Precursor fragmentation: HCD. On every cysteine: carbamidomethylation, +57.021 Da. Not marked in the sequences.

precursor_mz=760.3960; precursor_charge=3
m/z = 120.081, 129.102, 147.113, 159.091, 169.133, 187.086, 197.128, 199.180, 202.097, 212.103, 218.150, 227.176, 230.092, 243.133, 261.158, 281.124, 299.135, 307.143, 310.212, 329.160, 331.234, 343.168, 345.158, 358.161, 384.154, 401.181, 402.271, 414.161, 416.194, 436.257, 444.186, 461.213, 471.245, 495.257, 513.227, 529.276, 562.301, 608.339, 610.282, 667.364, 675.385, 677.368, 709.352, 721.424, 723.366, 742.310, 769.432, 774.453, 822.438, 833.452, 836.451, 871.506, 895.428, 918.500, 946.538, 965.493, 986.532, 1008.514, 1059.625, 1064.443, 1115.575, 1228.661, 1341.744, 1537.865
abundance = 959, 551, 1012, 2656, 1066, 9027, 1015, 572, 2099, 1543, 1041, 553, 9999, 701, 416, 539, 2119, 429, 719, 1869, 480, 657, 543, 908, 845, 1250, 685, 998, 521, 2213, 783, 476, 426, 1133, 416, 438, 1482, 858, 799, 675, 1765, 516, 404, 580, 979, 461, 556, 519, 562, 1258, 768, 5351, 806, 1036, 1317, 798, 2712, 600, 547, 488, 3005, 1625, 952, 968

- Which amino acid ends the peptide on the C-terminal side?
  K = lysine.

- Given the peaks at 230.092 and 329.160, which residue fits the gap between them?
  Here the gap is 99.068, a match for valine (V) with its residue mass of 99.068.

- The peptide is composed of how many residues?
  The peptide has 20 residues.

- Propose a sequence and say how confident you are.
  [Carbamyl]-WVDPNSPVLLEDPVLCALAK
Confidence: almost certain, 99%

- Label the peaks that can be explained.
  129.102 = y1-H2O, 147.113 = y1, 159.091 = imm W, 169.133 = internal-PV-CO, 197.128 = internal-PV, 199.180 = internal-LL-CO, 202.097 = a1, 212.103 = internal-PN, 218.150 = y2, 227.176 = internal-LL, 230.092 = b1, 243.133 = internal-LE, 281.124 = internal-PNS-H2O, 299.135 = internal-PNS, 310.212 = internal-PVL, 329.160 = b2, 331.234 = y3, 345.158 = internal-LCA, 358.161 = internal-LED, 402.271 = y4, 414.161 = internal-DPNS, 416.194 = a3, 436.257 = y8(2+), 444.186 = b3, 471.245 = internal-LLED, 495.257 = internal-PNSPV, 562.301 = y5, 608.339 = internal-PNSPVL, 667.364 = internal-PVLLED, 675.385 = y6, 742.310 = b6, 769.432 = y14(2+), 774.453 = y7, 871.506 = y8, 918.500 = y17(2+), 986.532 = y9, 1115.575 = y10, 1228.661 = y11, 1341.744 = y12, 1537.865 = y14

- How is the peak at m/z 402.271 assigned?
  Identity of m/z 402.271: y4 - the last 4 residues (ALAK), charge 1+.

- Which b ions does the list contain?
  b1, b2, b3 and b6.

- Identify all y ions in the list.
  y1, y2, y3, y4, y5, y6, y7, y8, y9, y10, y11, y12, y14 and y17.

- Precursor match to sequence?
  Calc. m/z 760.3962, error -0.3 ppm.